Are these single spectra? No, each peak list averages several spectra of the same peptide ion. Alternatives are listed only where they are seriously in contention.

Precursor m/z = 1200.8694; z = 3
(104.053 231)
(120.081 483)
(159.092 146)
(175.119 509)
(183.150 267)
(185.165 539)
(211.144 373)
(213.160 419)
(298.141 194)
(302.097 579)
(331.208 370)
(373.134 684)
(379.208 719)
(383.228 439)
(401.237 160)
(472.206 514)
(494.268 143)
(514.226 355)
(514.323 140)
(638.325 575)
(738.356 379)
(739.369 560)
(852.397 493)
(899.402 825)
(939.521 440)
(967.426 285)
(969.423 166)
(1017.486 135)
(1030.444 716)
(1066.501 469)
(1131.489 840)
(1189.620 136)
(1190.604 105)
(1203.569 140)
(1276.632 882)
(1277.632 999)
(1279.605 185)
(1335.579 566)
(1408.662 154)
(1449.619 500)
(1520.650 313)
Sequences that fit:
- IVSTIEDMQWMVDTVNSMANGFTMC[+57.0215]TGSYGVR (confidence 99%)
Source protein: Mannonate dehydratase (uxuA, P24215) | Location: 247-278 | Protein's organism: Escherichia coli
Annotation:
104.053	imm. M
120.081	imm. F
159.092	imm. W
175.119	y1
185.165	a2
213.160	b2
331.208	y3
383.228	b4-H2O
401.237	b4
494.268	y4
514.323	b5
638.325	y6
739.369	y7
899.402	y8
967.426	y18-H2O^2
1017.486	b9
1030.444	y9
1131.489	y10
1203.569	b10
1335.579	y12
1449.619	y13
1520.650	y14

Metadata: In terms of species, the sample is from Escherichia coli. The method of fragmentation was HCD.